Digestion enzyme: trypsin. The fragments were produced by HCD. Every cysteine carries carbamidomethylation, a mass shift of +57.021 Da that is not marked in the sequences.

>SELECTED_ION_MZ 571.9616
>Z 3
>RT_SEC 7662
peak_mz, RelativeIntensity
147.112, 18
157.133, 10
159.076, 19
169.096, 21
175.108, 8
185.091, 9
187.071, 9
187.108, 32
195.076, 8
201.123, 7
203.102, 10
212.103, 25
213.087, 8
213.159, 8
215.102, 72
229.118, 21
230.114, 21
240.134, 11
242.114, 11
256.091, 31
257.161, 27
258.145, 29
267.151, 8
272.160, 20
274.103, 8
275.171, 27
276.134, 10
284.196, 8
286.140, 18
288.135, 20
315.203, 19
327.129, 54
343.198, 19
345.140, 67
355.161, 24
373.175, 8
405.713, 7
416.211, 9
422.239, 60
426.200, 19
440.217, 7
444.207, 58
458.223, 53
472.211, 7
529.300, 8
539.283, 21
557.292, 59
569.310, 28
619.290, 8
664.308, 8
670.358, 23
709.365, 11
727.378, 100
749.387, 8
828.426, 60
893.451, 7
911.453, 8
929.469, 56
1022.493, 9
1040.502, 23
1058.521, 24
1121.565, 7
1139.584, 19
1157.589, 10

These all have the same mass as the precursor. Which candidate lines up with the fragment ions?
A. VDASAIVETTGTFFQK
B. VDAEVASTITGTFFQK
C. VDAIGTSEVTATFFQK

Answer A: VDASAIVETTGTFFQK. Tally of matched b and y ions: 15 for A, 9 for B and 9 for C.

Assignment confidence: 0.99
Peak assignments:
147.11  y(1)
159.08  int. AS
175.11  int. TT-28
185.09  int. TT-18
187.07  int. DA
187.11  a(2)
201.12  int. VE-28
203.10  int. TT
212.10  int. ASA-18
213.16  int. IV
215.10  b(2)
229.12  int. VE
230.11  int. ASA
256.09  int. DAS-18
257.16  y(2)-18
258.15  a(3)
272.16  int. SAI
274.10  int. DAS
275.17  y(2)
276.13  int. FQ
284.20  int. AIV
286.14  b(3)
343.20  int. ASAI
345.14  int. DASA
355.16  b(4)-18
373.18  b(4)
405.71  y(7)-18(2+)
416.21  a(5)
422.24  y(3)
426.20  b(5)-18
444.21  b(5)
529.30  a(6)
539.28  b(6)-18
557.29  b(6)
569.31  y(4)
670.36  y(5)
709.37  y(6)-18
727.38  y(6)
828.43  y(7)
911.45  y(8)-18
929.47  y(8)
1040.50  y(9)-18
1058.52  y(9)
1139.58  y(10)-18
1157.59  y(10)